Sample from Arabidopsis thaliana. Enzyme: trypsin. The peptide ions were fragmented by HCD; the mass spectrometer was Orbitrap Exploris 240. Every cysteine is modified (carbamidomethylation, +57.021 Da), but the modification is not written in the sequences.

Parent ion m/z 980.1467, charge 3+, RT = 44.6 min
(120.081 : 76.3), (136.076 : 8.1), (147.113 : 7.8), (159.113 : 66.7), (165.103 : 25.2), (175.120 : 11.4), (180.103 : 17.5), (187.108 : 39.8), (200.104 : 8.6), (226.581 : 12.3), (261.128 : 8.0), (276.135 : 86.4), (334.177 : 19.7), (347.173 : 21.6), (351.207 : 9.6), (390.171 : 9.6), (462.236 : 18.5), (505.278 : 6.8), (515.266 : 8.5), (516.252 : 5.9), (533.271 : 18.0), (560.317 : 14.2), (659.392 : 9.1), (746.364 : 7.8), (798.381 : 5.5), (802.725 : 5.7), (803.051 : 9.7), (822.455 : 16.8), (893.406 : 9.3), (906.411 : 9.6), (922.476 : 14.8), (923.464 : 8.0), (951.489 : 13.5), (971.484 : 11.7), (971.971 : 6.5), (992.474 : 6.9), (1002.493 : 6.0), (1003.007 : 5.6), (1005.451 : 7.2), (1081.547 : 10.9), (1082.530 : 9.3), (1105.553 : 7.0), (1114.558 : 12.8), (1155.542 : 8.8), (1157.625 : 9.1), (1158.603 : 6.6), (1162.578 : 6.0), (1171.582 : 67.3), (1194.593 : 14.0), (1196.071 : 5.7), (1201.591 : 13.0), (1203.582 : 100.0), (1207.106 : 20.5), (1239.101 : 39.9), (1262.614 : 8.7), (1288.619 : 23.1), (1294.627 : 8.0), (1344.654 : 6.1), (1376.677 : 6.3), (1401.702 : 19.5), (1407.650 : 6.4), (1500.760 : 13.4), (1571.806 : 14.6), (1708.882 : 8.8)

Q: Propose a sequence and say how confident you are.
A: SVFQAPM[Oxidation]GTGTHHAVLSSYEYVSQGLR
Confidence: probable

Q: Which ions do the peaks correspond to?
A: 120.081: imm(F), 136.076: imm(Y), 159.113: a2, 175.120: y1, 187.108: b2, 200.104: int(QA), 276.135: int(FQ), 334.177: b3, 347.173: int(FQA), 462.236: b4, 505.278: a5, 515.266: b5-H2O, 516.252: b5-NH3, 533.271: b5, 560.317: y5, 659.392: y6, 822.455: y7, 923.464: y16++, 951.489: y8, 1002.493: y18++, 1081.547: y20++, 1114.558: y9, 1171.582: y22-CH4SO++, 1194.593: y22-H2O++, 1201.591: y10, 1203.582: y22++, 1207.106: y23-CH4SO++, 1239.101: y23++, 1288.619: y11, 1294.627: y24-NH3++, 1376.677: y25++, 1401.702: y12, 1500.760: y13, 1571.806: y14, 1708.882: y15

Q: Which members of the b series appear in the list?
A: b2, b3, b4 and b5.

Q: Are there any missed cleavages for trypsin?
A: Zero missed sites.

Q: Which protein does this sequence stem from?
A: Ribulose bisphosphate carboxylase/oxygenase activase, chloroplastic (RCA, P10896), residues 94 to 120 (shared; other genes: 1).

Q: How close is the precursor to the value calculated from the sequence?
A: Calculated m/z 980.1433 implies an error of +3.5 ppm.